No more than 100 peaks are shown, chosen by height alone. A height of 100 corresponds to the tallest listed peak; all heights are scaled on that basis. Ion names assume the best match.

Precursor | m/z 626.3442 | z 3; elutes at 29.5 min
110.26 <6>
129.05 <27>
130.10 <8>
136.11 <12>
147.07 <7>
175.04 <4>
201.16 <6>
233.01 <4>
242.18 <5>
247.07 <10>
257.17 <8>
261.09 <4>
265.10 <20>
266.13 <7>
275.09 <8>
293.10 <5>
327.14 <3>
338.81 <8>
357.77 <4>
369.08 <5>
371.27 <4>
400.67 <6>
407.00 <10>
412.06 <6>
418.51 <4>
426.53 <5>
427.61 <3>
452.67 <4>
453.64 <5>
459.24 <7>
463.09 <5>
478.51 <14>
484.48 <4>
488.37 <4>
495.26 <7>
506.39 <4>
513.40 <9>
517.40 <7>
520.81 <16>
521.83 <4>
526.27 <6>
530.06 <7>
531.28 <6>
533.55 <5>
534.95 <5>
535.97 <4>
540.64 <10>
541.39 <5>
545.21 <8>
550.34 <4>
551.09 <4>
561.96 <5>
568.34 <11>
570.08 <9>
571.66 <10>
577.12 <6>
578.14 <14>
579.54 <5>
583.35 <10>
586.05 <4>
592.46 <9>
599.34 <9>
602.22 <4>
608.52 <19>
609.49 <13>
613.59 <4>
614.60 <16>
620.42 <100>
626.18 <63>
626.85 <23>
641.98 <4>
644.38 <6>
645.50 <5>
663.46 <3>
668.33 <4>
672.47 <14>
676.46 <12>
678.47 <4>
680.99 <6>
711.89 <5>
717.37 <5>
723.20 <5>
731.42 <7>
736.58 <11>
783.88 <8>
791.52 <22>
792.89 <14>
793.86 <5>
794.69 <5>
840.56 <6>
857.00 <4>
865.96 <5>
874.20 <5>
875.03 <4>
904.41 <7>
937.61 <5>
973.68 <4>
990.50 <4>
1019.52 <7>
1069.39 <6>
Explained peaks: 147.07: y1 +K; 513.40: y4 +THK; 676.46: y5 +Y; 791.52: y6 +D; 904.41: y7 +I; 1019.52: y8 +D; 608.52: y10++ +PV; 672.47: y11++ +K; 736.58: y12++ +K; 583.35: y14+++ +YL; 293.10: b2 +EY; 973.68: b8; 129.05: y1-H2O; 599.34: y10-H2O++; 644.38: b5-H2O; 478.51: b8-H2O++; 592.46: b10-H2O++; 265.10: a2; 275.09: y2 or b2-H2O; 792.89: y13++ or b13-H2O++; 620.42: precursor-H2O+++; 136.11: immonium Y
Peptide call: EYLKKPVDIDYTHKK
Match probability: 0.99
Mods: none
Theoretical neutral mass: 1876.0094 Da
From protein: Elongation factor G (fusA, A0A147J999)
Measured neutral mass: 1876.011 Da

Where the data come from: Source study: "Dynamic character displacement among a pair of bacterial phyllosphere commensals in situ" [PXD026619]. Species listed for the study: Rhizobium sp. Leaf68 and Sphingomonas sp. Leaf257. The peptides come from proteins digested with trypsin. The measurements used Orbitrap Fusion as the mass spectrometer and HCD for fragmentation. Fragment masses are of low resolution, good to about 0.5 m/z.